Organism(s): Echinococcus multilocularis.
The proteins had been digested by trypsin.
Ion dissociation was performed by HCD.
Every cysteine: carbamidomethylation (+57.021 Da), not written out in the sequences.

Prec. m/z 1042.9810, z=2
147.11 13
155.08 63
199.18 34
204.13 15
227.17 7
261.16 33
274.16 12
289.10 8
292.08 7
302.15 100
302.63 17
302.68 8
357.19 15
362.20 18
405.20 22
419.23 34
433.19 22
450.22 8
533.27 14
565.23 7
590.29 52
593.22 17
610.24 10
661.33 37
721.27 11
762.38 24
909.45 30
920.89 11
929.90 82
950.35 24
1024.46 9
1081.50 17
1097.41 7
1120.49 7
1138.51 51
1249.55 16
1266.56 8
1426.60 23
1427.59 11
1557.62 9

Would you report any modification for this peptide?
No, none.

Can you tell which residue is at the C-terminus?
The residue is lysine (K).

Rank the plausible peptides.
1. IIPGFMCQGGDFTAGNGTGGK	99%

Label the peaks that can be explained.
147.11 [y1], 204.13 [y2], 261.16 [y3], 362.20 [y4], 419.23 [y5], 533.27 [y6], 590.29 [y7], 661.33 [y8], 762.38 [y9], 909.45 [y10], 1024.46 [y11], 1081.50 [y12], 1138.51 [y13], 1266.56 [y14], 1426.60 [y15], 1557.62 [y16], 929.90 [y19 2+], 227.17 [b2], 1120.49 [y13-H2O], 1249.55 [y14-NH3], 920.89 [y19-H2O 2+], 199.18 [a2], 155.08 [int(PG)], 289.10 [int(CQ)], 292.08 [int(MC)], 302.15 [int(PGF)], 433.19 [int(PGFM)], 593.22 [int(PGFMC)]

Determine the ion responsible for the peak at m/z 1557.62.
The peak at m/z 1557.62 belongs to y16, i.e. the last 16 residues (MCQGGDFTAGNGTGGK), charge 1+.

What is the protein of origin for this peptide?
Peptidyl-prolyl cis-trans isomerase (EmuJ_000920600, A0A068YAK8), residues 53 to 73.

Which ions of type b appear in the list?
b2.

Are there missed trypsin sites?
It has none.